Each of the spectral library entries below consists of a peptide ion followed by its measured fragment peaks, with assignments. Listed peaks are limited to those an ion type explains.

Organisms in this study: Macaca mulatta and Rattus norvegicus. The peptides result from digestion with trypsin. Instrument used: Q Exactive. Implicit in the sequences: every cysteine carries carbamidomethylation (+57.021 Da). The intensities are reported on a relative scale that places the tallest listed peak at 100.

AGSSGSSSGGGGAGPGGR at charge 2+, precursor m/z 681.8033
129.066, 19 <b2>
175.119, 24 <y1>
342.141, 14 <b5-H2O>
386.215, 23 <y4>
443.233, 52 <y5>
628.312, 19 <y8>
685.329, 28 <y9>
742.356, 95 <y10>
829.393, 100 <y11>
916.415, 62 <y12>
1060.467, 46 <y14>
P(correct): 0.99

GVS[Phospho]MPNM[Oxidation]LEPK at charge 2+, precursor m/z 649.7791
101.107, 3 <immonium K>
102.055, 16 <immonium E>
104.053, 12 <immonium M>
129.102, 93 <a2>
130.086, 8 <y1-NH3>
139.086, 3 <b2-H2O>
147.112, 20 <y1>
157.096, 9 <b2>
199.108, 3 <int(EP-CO)>
212.102, 9 <int(PN)>
215.138, 9 <int(LE-CO)>
226.117, 52 <b3-H3PO4>
226.152, 13 <y2-H2O>
227.100, 2 <int(EP)>
243.133, 3 <int(LE)>
244.164, 63 <y2>
324.093, 22 <b3>
355.196, 11 <y3-H2O>
357.158, 11 <b4-H3PO4>
359.136, 9 <int(PNM[Oxidation])>
390.167, 2 <int(M[Oxidation]LE)>
422.713, 20 <y7 2+>
472.221, 9 <int(PNM[Oxidation]L)>
486.289, 2 <y4>
504.209, 2 <int(NM[Oxidation]LE)>
522.742, 3 <y9-H3PO4 2+>
601.256, 38 <int(PNM[Oxidation]LE)>
633.317, 7 <y5>
747.365, 11 <y6>
780.420, 56 <y7-CH4SO>
826.407, 3 <y7-H2O>
827.389, 3 <y7-NH3>
844.418, 100 <y7>
957.414, 6 <b9-H3PO4>
975.451, 3 <y8>
1044.470, 7 <y9-H3PO4>
P(correct): 0.99

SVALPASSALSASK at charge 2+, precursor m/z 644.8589
129.102, 11 <y1-H2O>
130.086, 2 <y1-NH3>
147.113, 6 <y1>
157.133, 6 <int(AL-CO)>
159.113, 29 <a2>
169.096, 5 <b2-H2O>
185.127, 2 <int(AL)>
187.107, 62 <b2>
201.123, 2 <int(LS)>
234.144, 1 <y2>
238.116, 1 <int(PAS-H2O)>
240.134, 3 <b3-H2O>
256.129, 3 <int(PAS)>
258.144, 100 <b3>
305.182, 1 <y3>
343.161, 4 <int(PASS)>
343.233, 6 <a4>
371.228, 4 <b4>
392.215, 7 <y4>
414.198, 6 <int(PASSA)>
450.744, 1 <y10-H2O 2+>
459.746, 17 <y10 2+>
505.296, 5 <y5>
527.281, 7 <int(PASSAL)>
576.332, 2 <y6>
663.360, 3 <y7>
750.396, 12 <y8>
821.436, 6 <y9>
900.470, 6 <y10-H2O>
918.486, 84 <y10>
P(correct): 0.99

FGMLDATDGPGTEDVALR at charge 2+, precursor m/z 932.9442
175.118, 15 <y1>
336.135, 35 <b3>
458.307, 32 <y4>
957.493, 15 <y9>
1014.523, 100 <y10>
1129.547, 49 <y11>
1230.588, 47 <y12>
1301.620, 49 <y13>
1416.657, 20 <y14>
P(correct): 0.99

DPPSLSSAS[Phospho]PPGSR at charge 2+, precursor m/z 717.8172
112.087, 2 <immonium R-NH3>
173.128, 4 <int(SL-CO)>
175.118, 6 <y1>
185.092, 79 <a2>
195.112, 2 <int(PP)>
201.122, 5 <int(SL)>
213.086, 37 <b2>
262.150, 1 <y2>
280.164, 5 <int(PSL-H2O)>
282.144, 2 <a3>
292.128, 13 <b3-H2O>
298.174, 3 <int(PSL)>
310.139, 13 <b3>
379.160, 18 <b4-H2O>
385.208, 2 <int(PSLS)>
397.170, 11 <b4>
416.223, 4 <y4>
482.261, 4 <a5>
492.244, 13 <b5-H2O>
495.266, 5 <y5-H2O>
496.251, 1 <y5-NH3>
510.254, 8 <b5>
513.277, 100 <y5>
562.785, 6 <y12-H3PO4 2+>
579.273, 4 <b6-H2O>
582.302, 7 <y6-H3PO4>
597.285, 6 <b6>
611.315, 10 <y13-H3PO4 2+>
653.334, 12 <y7-H3PO4>
660.299, 5 <y13 2+>
666.313, 2 <b7-H2O>
680.276, 6 <y6>
737.348, 2 <b8-H2O>
740.366, 15 <y8-H3PO4>
751.311, 2 <y7>
824.368, 6 <b9-H3PO4>
827.398, 40 <y9-H3PO4>
838.344, 8 <y8>
925.374, 19 <y9>
940.479, 14 <y10-H3PO4>
1027.516, 15 <y11-H3PO4>
1124.566, 43 <y12-H3PO4>
1222.545, 23 <y12>
P(correct): 0.99

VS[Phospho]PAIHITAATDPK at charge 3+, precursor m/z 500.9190
110.071, 21 <immonium H>
129.102, 31 <y1-H2O>
130.085, 9 <y1-NH3>
147.112, 27 <y1>
169.096, 15 <b2-H3PO4>
226.118, 2 <int(TAA-H2O)>
226.154, 20 <y2-H2O>
227.137, 2 <y2-NH3>
244.125, 3 <int(TAA)>
244.164, 100 <y2>
267.072, 8 <b2>
322.186, 1 <int(AIH)>
359.194, 1 <y3>
401.229, 3 <b8-H3PO4 2+>
435.268, 1 <int(AIHI)>
436.753, 3 <b9-H3PO4 2+>
450.268, 4 <b5-H3PO4>
477.251, 2 <y9 2+>
587.327, 10 <b6-H3PO4>
602.310, 2 <y6>
617.834, 1 <y12 2+>
700.404, 2 <b7-H3PO4>
703.357, 11 <y7>
816.435, 5 <y8>
953.489, 4 <y9>
P(correct): 0.99